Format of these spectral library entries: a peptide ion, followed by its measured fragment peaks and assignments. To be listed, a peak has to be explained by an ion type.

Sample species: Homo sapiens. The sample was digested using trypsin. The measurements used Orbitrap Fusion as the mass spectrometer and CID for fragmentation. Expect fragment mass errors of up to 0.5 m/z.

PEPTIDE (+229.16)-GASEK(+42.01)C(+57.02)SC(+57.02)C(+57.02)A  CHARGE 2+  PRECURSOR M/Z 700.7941
250.2	316 <y2>
358.2	98 <b2>
410.0	323 <y3>
445.3	86 <b3>
479.1	157 <y4-H2O or y7++>
496.3	232 <b7++>
497.1	453 <y4>
574.3	382 <b4>
656.3	822 <b9++>
657.1	603 <y5>
658.2	83 <y5 isotope>
691.6	517 <prec-H2O++>
744.4	999 <b5>
745.4	84 <b5 isotope>
827.2	398 <y6>
904.4	954 <b6>
905.2	72 <b6 isotope>
991.4	484 <b7>
1043.2	96 <y8>
Confidence: 99%

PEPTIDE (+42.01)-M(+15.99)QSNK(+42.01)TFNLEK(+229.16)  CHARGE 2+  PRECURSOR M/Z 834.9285
318.1	50 <b2>
376.3	699 <y1>
405.1	62 <b3>
487.3	84 <y2-H2O>
501.2	37 <b4-H2O>
505.2	644 <y2>
519.2	39 <b4>
618.3	316 <y3>
632.9	72 <y8++>
671.2	59 <b5-H2O>
676.5	78 <y9++>
689.2	999 <b5>
714.4	64 <y4-H2O>
740.3	915 <y10++>
772.3	196 <b6-H2O>
790.2	255 <b6>
791.1	43 <b6 isotope>
826.0	455 <prec-H2O++>
879.5	499 <y5>
880.5	42 <y5 isotope>
937.5	63 <b7>
963.4	45 <y6-NH3>
980.5	817 <y6>
981.6	46 <y6 isotope>
1034.3	41 <b8-NH3>
1051.4	85 <b8>
1132.7	37 <y7-H2O>
1147.4	73 <b9-NH3>
1150.7	225 <y7>
1247.6	36 <y8-NH3>
1276.6	128 <b10-NH3>
1351.7	90 <y9>
1479.9	40 <y10>
Confidence: 99%